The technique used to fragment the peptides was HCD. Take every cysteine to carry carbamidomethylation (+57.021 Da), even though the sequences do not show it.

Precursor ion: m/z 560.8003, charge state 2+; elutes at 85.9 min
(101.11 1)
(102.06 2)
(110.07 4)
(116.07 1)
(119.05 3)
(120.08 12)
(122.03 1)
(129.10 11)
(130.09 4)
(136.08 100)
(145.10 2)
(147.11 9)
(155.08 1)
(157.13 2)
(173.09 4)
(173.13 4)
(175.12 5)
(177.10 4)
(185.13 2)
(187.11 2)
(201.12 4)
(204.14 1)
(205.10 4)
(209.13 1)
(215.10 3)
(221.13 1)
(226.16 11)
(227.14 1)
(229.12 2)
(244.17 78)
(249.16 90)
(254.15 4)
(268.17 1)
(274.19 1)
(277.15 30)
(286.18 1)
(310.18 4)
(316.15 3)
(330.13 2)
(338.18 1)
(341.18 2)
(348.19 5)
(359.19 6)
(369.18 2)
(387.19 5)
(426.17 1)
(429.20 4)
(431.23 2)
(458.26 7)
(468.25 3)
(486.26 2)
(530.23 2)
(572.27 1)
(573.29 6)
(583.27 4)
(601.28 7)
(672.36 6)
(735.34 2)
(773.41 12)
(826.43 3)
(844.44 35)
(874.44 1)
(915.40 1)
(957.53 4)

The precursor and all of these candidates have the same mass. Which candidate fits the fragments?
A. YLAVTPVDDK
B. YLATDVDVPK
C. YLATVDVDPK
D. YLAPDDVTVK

(C)
Ion types: b and y; matched: 7 for A, 9 for B, 11 for C and 6 for D.

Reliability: 0.99
Fragment assignments:
136.08	imm Y
249.16	a2
244.17	y2
844.44	y8
277.15	b2
773.41	y7
129.10	y1-18
226.16	y2-18
147.11	y1
458.26	y4
573.29	y5
672.36	y6
359.19	y3
387.19	internal ATVD
348.19	b3
201.12	internal TV
173.09	internal AT
130.09	y1-17
429.20	internal VDVD
957.53	y9
173.13	internal TV-28
826.43	y8-18
215.10	internal VD
316.15	internal TVD
330.13	internal DVD
431.23	b4-18
157.13	internal LA-28
187.11	internal VD-28
145.10	internal AT-28
341.18	y3-18
185.13	internal LA
286.18	internal LAT
155.08	internal AT-18
268.17	internal LAT-18
227.14	y2-17
101.11	imm K